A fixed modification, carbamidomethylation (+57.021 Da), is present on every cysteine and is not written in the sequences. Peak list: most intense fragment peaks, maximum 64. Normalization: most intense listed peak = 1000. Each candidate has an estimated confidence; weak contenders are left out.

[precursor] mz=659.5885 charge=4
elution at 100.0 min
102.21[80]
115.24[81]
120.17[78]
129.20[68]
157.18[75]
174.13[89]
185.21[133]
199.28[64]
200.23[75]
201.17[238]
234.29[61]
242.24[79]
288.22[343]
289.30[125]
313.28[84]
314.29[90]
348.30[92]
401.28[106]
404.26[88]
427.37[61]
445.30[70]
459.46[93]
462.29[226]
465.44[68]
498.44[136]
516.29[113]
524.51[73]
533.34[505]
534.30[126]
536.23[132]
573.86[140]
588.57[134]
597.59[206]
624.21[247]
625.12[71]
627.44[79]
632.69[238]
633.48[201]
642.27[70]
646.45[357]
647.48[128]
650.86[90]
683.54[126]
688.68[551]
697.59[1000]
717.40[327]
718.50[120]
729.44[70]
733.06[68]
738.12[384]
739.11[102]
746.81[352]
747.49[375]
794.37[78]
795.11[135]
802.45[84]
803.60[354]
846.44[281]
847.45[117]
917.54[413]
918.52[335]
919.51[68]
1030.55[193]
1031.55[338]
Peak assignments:
y1-H2O	129.20
b3^2	157.18
b2	200.23
y2	234.29
b3	313.28
y3	348.30
b4	427.37
y4-NH3	445.30
y9^2	459.46
y4	462.29
y5	533.34
y5+i	534.30
b11^2	597.59
y6	646.45
y6+i	647.48
b13^2	697.59
y7	717.40
y7+i	718.50
b14-H2O^2	738.12
b14^2	746.81
b15-H2O^2	794.37
b15^2	803.60
y8	846.44
y8+i	847.45
y9	917.54
y10	1030.55
Likeliest peptide: QALNN(+0.98)GHTVEQAEVLLAEALANNSK, probability 0.50; else Q(+0.98)ALNNGHTVEQAEVLLAEALANNSK, probability 0.30; else QALN(+0.98)NGHTVEQAEVLLAEALANNSK, probability 0.05
Neutral mass: 2634.325 Da

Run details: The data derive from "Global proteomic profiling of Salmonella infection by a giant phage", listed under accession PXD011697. This one is from Salmonella phage SPN3US. Experimental condition: material: cells; medium: M9CA medium with glucose. Proteins were subjected to digestion with trypsin. Spectrometer: Orbitrap Fusion Lumos. Fragment masses are of low resolution, good to about 0.5 m/z.